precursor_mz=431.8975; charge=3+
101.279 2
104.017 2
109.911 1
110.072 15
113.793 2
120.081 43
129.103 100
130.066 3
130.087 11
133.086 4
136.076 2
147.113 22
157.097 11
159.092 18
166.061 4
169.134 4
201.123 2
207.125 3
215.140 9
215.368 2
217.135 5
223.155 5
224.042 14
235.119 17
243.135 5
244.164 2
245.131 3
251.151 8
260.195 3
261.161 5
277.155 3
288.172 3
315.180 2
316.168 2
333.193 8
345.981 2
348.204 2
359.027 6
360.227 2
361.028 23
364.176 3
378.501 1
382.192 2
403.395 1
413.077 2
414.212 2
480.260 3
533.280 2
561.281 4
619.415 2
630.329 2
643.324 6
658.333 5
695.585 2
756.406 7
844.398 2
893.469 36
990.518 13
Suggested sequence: GVFPHLYFWK
Confidence in the match: firm, 99%
Monoisotopic mass: 1292.6706 Da | Explained intensity: 75% | Bonds covered: 8 of 9 | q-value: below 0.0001 | From protein: Uncharacterized oxidoreductase YuiH (yuiH, O32103) | Protein's organism: Bacillus subtilis | Observed mass: 1292.671 Da
Labelled peaks: 110.072 [H immonium], 120.081 [F immonium], 129.103 [a2], 130.087 [y1-NH3], 136.076 [Y immonium], 147.113 [y1], 157.097 [b2], 159.092 [W immonium], 207.125 [internal PH-CO], 217.135 [internal FP-CO], 223.155 [internal HL-CO], 235.119 [internal PH], 245.131 [internal FP], 251.151 [internal HL], 277.155 [internal LY], 315.180 [y2-H2O], 316.168 [y2-NH3], 333.193 [y2], 348.204 [internal PHL], 414.212 [internal HLY], 480.260 [y3], 561.281 [internal HLYF], 643.324 [y4], 658.333 [internal PHLYF], 756.406 [y5], 893.469 [y6], 990.518 [y7]

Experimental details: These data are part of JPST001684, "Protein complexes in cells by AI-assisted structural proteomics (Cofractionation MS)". Origin (species): Bacillus subtilis subsp. subtilis str. 168. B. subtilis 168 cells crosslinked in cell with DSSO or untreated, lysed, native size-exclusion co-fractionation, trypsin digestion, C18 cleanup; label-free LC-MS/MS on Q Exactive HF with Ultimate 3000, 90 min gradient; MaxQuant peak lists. Recorded for this sample: strain: 168. Digestion enzyme: trypsin.